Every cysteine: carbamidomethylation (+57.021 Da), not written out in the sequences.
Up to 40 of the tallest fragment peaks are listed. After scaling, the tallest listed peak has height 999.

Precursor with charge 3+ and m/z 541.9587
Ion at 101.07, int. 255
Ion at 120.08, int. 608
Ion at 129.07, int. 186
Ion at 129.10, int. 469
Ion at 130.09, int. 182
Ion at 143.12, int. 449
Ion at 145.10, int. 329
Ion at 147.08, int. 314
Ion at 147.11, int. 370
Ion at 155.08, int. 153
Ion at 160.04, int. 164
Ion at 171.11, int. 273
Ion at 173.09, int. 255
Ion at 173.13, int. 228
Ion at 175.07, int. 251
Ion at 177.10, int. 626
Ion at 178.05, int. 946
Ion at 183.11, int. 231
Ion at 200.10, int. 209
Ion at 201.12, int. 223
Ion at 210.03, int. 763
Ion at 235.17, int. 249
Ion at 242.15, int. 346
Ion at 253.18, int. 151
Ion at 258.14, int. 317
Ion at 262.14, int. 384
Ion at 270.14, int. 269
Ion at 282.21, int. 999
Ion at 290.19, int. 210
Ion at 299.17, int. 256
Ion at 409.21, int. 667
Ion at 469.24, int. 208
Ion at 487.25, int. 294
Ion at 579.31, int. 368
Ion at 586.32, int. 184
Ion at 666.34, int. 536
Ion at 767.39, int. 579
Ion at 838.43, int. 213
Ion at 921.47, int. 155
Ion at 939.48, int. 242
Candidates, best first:
1. SSIQAVVTATSGIFDK (prob. 99%)
Mods: none; Monoisotopic mass: 1622.8516 Da; Precursor mass error: +1.7 ppm; Intensity explained: 70%; Observed mass: 1622.854 Da
Ion assignments: 409.21 is y3; 120.08 is Imm-F; 767.39 is y7; 666.34 is y6; 129.10 is y1-H2O; 143.12 is internal-AV-CO; 262.14 is y2; 147.11 is y1; 579.31 is y5; 242.15 is internal-IQ; 145.10 is internal-TA-CO; 258.14 is internal-SGI; 147.08 is a2; 487.25 is b5; 171.11 is internal-AV; 270.14 is b3-H2O; 299.17 is internal-QAV; 173.09 is internal-TA; 101.07 is Imm-Q; 175.07 is b2; 939.48 is y9; 183.11 is internal-SI-H2O; 173.13 is internal-SI-CO; 201.12 is internal-SI; 838.43 is y8; 200.10 is internal-QA; 469.24 is b5-H2O; 586.32 is b6; 130.09 is y1-NH3; 921.47 is y9-H2O; 155.08 is internal-TA-H2O

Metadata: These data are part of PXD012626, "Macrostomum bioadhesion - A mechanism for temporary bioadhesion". The sample material stems from Macrostomum lignano. Enzyme used for proteolysis: trypsin. Instrument: Q Exactive; fragmentation: HCD.